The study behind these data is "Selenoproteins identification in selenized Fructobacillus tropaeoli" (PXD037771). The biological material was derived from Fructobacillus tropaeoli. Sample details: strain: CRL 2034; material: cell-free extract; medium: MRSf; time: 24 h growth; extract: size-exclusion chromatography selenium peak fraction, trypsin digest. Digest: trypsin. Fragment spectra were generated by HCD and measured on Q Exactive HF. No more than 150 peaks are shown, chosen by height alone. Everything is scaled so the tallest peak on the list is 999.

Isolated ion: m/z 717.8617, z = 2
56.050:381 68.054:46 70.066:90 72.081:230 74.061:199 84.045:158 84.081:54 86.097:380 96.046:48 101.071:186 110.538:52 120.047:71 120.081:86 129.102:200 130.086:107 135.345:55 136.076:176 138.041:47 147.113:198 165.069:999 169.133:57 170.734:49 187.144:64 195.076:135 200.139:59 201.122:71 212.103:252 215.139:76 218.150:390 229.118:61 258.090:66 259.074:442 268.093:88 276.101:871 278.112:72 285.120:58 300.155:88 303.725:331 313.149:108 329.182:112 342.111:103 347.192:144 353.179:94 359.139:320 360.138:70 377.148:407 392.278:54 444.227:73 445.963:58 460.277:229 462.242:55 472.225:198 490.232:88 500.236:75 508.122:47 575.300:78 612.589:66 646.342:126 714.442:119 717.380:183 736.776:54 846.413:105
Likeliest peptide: M(ox)QTLVEAADLEAK 99%
Molecular formula: C60H103N15O23S | Theoretical neutral mass: 1433.7072 Da | Bonds covered: 10 of 12 | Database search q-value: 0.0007 | Measured neutral mass: 1433.709 Da | Termini: one end was not made by the enzyme | Order not shown by the fragments: M1-Q2, E6-A7
Fragment assignments:
ion	m/z
b2	276.10
b2-NH3	259.07
b3	377.15
y2	218.15
L/I immonium	86.10
b3-H2O	359.14
b2-CH4SO	212.10
V immonium	72.08
y4	460.28
y1-H2O	129.10
T immonium	74.06
b4-H2O	472.23
y1	147.11
Q immonium	101.07
E-H2O immonium	84.05
y3	347.19
y6	646.34
y3-H2O	329.18
b3-CH4SO	313.15
y1-NH3	130.09
y8	846.41
b4	490.23
int. VEA	300.16
y5	575.30
int. TL	215.14
a1	120.05
y2-NH3	201.12
b2-H2O	258.09
int. TL-CO	187.14
int. VE	229.12
y2-H2O	200.14
K-NH3 immonium	84.08